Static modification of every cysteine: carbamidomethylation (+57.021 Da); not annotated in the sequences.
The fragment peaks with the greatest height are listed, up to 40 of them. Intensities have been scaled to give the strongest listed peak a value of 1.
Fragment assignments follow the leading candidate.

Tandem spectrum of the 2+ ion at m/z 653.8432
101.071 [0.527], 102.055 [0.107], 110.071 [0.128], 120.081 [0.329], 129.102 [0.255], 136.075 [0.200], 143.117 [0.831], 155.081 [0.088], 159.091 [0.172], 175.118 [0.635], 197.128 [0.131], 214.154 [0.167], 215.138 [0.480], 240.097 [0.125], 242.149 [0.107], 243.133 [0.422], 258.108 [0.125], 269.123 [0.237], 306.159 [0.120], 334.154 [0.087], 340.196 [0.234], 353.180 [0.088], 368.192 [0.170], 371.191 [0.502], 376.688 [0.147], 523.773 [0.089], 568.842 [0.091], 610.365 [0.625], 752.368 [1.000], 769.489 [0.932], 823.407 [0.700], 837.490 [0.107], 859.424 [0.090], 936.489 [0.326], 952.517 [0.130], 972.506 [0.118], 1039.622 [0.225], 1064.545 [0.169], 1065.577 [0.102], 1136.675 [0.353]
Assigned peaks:
- y1, 175.118
- y6, 752.368
- y6(2+), 376.688
- y7, 823.407
- y8, 936.489
- y9, 1064.545
- b2, 243.133
- b3, 371.191
- y9-H2O(2+), 523.773
- b3-H2O, 353.180
- a2, 215.138
- QI-CO internal, 214.154
- EQ-H2O internal, 240.097
- QI internal, 242.149
- EQ internal, 258.108
- Imm-Q, 101.071
- Imm-E, 102.055
- Imm-F, 120.081
Hits:
1) LEQIAPFAFDR (prob. 99%)
Modifications: none
Elemental formula: C61H91N15O17
Theoretical neutral mass: 1305.6717 Da
Error: +0.1 ppm
Bond coverage: 5 of 10
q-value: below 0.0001
Protein: 2-oxoglutarate dehydrogenase, mitochondrial (PTTT1_LOCUS17809, A0A8J9X2L8)
Observed mass: 1305.672 Da

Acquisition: Sample: Phaeodactylum tricornutum. The sample: material: cells. Cleaved with trypsin. Instrument = Q Exactive Plus.